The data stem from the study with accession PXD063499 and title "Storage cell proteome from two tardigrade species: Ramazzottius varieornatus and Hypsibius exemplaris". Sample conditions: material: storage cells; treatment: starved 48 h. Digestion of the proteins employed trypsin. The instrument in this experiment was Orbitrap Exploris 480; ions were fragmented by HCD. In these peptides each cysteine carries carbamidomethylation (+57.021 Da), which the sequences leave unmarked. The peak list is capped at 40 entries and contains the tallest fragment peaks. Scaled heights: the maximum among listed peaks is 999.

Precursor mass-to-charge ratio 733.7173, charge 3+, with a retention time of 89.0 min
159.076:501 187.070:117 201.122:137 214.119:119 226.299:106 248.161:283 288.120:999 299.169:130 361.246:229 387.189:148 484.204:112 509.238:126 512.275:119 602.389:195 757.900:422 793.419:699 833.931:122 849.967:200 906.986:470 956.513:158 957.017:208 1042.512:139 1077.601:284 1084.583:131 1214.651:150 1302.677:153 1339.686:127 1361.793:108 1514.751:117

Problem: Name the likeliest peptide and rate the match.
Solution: {"TGEVNLAGGVSHGFGVDAGILTK": "99%"}

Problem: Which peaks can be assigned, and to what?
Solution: y_2 = 248.161 | y_3 = 361.246 | y_6 = 602.389 | y_11 = 1077.601 | y_12 = 1214.651 | y_16++ = 757.900 | y_17++ = 793.419 | y_18++ = 849.967 | y_19++ = 906.986 | y_20++ = 956.513 | b_2 = 159.076 | b_3 = 288.120 | b_4 = 387.189 | b_5-NH3 = 484.204 | int GE = 187.070 | int VN = 214.119 | y_20++ 13C = 957.017

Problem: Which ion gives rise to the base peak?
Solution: m/z 288.120 is b_3: the first 3 residues (TGE), charge 1+.

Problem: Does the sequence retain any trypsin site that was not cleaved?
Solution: Missed cleavages: none.